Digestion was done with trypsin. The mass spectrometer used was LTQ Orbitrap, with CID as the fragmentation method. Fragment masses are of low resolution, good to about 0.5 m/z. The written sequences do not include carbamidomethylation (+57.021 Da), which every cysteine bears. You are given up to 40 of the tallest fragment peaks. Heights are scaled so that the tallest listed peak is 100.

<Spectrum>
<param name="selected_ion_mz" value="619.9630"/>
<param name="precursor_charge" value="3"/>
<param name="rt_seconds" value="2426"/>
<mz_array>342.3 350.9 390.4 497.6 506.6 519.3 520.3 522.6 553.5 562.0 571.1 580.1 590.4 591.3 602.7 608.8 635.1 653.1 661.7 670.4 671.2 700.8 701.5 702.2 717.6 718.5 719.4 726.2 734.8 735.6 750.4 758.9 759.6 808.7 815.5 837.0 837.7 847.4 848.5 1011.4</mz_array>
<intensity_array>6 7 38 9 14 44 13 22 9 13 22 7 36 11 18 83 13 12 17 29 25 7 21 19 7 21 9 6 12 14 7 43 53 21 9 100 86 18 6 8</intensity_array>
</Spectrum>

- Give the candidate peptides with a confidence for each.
  GQGVDSRDPVEQAEGSAR
Chance of being right: 0.99
Other possibilities: none in contention

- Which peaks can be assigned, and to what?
  342.3 = b(4)+; 390.4 = y(4)+; 506.6 = b(10)++ or y(14)+++; 519.3 = y(5)+; 520.3 = y(5)+ 13C; 522.6 = y(10)++; 562.0 = b(11)-H2O++; 571.1 = b(11)++ or y(11)-H2O++; 580.1 = y(11)++; 590.4 = y(6)+; 591.3 = y(6)+ 13C; 635.1 = b(12)++; 670.4 = b(13)++; 701.5 = y(13)++ or y(7)-NH3+; 718.5 = y(7)+; 719.4 = y(7)+ 13C; 734.8 = b(14)++; 758.9 = y(14)++; 808.7 = y(15)++; 815.5 = b(8)+; 837.0 = y(16)++; 847.4 = y(8)+; 848.5 = y(8)+ 13C

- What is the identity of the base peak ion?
  The ion at m/z 837.0 is y(16)++, corresponding to the last 16 residues (GVDSRDPVEQAEGSAR), charge 2+.

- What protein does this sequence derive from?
  Hydroxyethylthiazole kinase (thiM, B6A3G5, Rhizobium leguminosarum), residues 137 to 154.